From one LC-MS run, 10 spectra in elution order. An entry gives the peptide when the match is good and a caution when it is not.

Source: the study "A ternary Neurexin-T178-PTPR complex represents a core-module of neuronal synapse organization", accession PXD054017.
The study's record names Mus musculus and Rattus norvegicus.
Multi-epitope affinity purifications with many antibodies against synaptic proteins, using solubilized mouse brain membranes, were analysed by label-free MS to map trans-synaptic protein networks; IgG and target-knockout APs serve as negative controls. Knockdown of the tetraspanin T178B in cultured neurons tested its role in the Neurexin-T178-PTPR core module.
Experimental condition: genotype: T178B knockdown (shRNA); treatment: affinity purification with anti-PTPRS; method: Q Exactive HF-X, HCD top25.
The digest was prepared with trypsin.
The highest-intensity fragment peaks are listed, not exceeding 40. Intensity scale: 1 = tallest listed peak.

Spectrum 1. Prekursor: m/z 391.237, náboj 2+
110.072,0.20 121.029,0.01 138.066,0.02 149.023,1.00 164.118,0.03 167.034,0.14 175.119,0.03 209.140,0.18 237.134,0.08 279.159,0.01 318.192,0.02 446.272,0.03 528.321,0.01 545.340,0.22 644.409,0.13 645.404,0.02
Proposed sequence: HVVGTIR 99%
Chemical formula: C34H60N12O9
Monoisotopic mass: 780.4606 Da
Bonds covered: 4 of 6
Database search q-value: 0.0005
Annotated peaks: y5 = 545.340 | imm. H = 110.072 | a2 = 209.140 | y6 = 644.409 | b2 = 237.134 | y1 = 175.119 | y4 = 446.272 | b3-H2O = 318.192

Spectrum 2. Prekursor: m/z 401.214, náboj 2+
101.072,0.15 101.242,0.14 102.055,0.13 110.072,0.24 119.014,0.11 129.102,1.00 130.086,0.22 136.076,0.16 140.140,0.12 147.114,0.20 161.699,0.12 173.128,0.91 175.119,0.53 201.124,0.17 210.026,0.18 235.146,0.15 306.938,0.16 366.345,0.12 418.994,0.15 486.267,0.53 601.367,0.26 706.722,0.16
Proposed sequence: no peptide assigned

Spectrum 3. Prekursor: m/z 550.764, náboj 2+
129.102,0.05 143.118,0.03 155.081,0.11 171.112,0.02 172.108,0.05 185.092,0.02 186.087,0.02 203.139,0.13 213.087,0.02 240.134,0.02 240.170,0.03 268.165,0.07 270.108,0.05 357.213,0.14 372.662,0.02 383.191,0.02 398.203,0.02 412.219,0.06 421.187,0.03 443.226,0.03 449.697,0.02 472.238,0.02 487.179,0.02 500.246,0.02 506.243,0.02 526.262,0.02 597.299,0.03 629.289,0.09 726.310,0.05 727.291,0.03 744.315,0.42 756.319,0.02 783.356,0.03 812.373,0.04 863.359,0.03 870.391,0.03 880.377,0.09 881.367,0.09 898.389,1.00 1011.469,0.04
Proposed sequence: GPTAAGDEGAALA 85%; none of these 15%
Chemical formula: C45H73N13O19
Monoisotopic mass: 1099.5146 Da
Bonds covered: 5 of 12
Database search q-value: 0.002
Annotated peaks: b11 = 898.389 | y2 = 203.139 | b2 = 155.081 | b11-H2O = 880.377 | b12 = 1011.469 | a11 = 870.391 | b9 = 756.319 | b5 = 398.203

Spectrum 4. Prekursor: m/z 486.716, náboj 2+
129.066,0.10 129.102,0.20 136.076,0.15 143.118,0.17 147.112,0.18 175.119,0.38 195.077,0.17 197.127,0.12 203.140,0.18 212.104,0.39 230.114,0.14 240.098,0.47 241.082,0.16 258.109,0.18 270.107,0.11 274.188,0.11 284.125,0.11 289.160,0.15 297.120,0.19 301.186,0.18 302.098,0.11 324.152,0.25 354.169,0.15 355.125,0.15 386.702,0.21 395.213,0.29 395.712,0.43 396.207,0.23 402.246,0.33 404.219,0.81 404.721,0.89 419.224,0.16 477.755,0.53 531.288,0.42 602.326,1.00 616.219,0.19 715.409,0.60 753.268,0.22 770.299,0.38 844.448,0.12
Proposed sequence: none found
Some peaks fit a peptide that may have been co-isolated: QEIAEINR [z=2] - y1 = 175.119 | b2 = 258.109 | y2 = 289.160 | y3 = 402.246 | y4 = 531.288 | y5 = 602.326 | y6 = 715.409 | y7 = 844.448

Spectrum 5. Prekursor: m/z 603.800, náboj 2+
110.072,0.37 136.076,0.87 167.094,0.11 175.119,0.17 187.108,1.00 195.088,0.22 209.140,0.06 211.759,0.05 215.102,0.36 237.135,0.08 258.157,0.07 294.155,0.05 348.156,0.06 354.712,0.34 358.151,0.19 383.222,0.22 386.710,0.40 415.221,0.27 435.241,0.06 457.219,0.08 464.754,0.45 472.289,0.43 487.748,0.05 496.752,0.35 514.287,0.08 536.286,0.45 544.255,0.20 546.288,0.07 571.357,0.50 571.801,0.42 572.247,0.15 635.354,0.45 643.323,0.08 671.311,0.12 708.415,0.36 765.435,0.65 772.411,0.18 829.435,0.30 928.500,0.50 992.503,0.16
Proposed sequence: unassigned

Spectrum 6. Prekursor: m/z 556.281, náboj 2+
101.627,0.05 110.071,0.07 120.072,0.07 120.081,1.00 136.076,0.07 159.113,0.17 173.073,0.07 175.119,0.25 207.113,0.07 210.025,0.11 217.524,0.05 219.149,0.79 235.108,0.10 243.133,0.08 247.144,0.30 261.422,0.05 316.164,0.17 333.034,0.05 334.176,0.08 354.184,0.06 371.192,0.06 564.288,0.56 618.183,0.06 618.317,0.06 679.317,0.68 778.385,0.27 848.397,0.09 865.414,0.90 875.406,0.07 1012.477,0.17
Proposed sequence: VFSQTTIC[Carbamidomethyl]R 80%; none of these 20%
Annotated peaks: imm. F = 120.081 | y7 = 865.414 | a2 = 219.149 | b2 = 247.144 | y6 = 778.385 | y1 = 175.119 | y8 = 1012.477 | b3-H2O = 316.164 | int FS = 235.108 | y7-NH3 = 848.397 | b3 = 334.176 | int FS-CO = 207.113

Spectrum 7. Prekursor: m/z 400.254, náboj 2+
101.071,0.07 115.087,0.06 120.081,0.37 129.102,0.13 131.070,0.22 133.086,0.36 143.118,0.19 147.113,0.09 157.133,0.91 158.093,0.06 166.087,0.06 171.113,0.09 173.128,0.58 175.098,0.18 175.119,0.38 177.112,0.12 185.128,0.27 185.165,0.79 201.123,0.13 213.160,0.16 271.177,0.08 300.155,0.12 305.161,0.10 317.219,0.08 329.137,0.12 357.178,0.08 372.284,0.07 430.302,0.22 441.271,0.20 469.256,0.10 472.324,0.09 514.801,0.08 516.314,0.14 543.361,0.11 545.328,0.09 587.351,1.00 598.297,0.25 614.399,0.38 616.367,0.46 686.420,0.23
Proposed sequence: not identified

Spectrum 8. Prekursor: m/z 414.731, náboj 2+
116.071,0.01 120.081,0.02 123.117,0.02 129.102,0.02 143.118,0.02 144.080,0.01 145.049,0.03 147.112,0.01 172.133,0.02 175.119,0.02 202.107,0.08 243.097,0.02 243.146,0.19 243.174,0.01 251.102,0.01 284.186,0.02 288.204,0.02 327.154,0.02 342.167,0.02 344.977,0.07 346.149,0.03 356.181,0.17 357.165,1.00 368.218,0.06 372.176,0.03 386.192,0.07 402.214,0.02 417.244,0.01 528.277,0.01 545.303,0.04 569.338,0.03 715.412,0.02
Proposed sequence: [Acetyl]-AGLQELR 90%
Chemical formula: C35H61N11O12
Monoisotopic mass: 827.4501 Da
Bonds covered: 5 of 6
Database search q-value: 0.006
Annotated peaks: y4 = 545.303 | y1 = 175.119 | y2 = 288.204 | y6 = 715.412 | y4-NH3 = 528.277 | y3 = 417.244

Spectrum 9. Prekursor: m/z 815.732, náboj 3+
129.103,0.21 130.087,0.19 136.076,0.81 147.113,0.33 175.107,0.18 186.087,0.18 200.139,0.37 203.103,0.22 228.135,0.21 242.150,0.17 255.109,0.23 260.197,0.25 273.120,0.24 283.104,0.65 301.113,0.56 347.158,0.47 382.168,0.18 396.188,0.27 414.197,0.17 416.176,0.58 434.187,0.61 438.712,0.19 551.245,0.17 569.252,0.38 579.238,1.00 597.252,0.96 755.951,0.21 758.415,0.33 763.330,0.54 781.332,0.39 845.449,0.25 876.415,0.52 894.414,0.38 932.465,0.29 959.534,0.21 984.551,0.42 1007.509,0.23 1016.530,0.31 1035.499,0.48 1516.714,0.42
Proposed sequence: unknown

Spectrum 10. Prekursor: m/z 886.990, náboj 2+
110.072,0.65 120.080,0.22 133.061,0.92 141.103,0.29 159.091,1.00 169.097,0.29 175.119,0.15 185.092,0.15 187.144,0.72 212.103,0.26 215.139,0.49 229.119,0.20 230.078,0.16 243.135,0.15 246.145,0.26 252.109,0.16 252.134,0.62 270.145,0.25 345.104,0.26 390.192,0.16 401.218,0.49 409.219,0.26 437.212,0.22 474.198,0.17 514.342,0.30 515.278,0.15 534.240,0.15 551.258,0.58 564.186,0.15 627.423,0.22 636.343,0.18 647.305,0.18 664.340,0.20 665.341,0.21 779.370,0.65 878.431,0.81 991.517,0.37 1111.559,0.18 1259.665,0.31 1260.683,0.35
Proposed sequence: unassigned